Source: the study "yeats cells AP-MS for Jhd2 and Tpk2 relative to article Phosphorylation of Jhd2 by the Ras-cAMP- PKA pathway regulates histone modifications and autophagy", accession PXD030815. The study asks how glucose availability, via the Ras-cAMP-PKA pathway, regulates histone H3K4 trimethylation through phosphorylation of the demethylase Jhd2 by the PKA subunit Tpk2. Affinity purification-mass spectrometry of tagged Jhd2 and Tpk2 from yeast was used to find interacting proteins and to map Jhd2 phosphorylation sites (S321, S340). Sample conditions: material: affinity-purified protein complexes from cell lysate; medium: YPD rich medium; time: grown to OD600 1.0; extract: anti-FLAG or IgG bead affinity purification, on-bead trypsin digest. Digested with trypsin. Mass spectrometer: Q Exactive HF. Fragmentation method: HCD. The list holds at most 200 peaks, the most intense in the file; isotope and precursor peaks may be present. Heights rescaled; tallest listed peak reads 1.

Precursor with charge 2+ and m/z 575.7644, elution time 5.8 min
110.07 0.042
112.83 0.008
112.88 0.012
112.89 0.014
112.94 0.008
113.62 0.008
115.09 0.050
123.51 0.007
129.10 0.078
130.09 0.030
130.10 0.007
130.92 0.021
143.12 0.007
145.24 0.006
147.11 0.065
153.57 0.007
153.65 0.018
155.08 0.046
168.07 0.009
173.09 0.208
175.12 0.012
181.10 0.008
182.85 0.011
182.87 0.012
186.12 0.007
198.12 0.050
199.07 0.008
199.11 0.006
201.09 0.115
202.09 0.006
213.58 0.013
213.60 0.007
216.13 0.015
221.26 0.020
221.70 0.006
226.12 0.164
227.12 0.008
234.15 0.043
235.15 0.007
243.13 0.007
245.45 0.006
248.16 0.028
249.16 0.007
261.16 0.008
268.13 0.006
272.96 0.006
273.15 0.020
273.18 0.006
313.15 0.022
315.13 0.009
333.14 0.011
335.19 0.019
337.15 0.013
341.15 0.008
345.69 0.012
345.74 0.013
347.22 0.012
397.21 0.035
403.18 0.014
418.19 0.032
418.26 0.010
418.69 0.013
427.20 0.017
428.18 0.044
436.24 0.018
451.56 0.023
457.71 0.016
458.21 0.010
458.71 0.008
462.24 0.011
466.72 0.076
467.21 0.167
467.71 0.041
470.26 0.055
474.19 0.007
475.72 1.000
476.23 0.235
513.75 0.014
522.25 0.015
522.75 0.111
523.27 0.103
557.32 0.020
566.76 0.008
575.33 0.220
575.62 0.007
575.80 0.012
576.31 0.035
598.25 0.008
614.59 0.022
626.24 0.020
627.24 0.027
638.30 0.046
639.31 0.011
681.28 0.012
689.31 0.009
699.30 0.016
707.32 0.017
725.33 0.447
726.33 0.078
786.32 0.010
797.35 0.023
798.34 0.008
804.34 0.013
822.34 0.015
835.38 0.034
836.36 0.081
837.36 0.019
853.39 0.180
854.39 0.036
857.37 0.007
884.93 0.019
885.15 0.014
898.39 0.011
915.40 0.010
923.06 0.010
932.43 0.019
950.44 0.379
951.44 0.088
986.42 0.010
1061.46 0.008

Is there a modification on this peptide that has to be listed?
No.

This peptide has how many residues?
11 residues long.

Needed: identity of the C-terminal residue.
The residue is lysine (K).

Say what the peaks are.
147.11 is y1, 234.15 is y2, 335.19 is y3, 436.24 is y4, 523.27 is y5, 638.30 is y6, 725.33 is y7, 853.39 is y8, 427.20 is y8++, 950.44 is y9, 475.72 is y9++, 201.09 is b2, 129.10 is y1-H2O, 130.09 is y1-NH3, 216.13 is y2-H2O, 707.32 is y7-H2O, 835.38 is y8-H2O, 836.36 is y8-NH3, 418.19 is y8-H2O++, 932.43 is y9-H2O, 466.72 is y9-H2O++, 467.21 is y9-NH3++, 173.09 is a2, 566.76 is parent-H2O++, 198.12 is internal-PQ-CO, 226.12 is internal-PQ, 313.15 is internal-PQS, 428.18 is internal-PQSD, 130.10 is y1-H2O 13C, 202.09 is b2 13C, 227.12 is internal-PQ 13C, 235.15 is y2 13C, 418.69 is y8-H2O++ 13C, 467.71 is y9-NH3++ 13C, 476.23 is y9++ 13C, 726.33 is y7 13C, 837.36 is y8-NH3 13C, 854.39 is y8 13C, 951.44 is y9 13C

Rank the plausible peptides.
AEPQSDSTTSK (confidence 99%)

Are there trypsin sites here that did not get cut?
None were missed.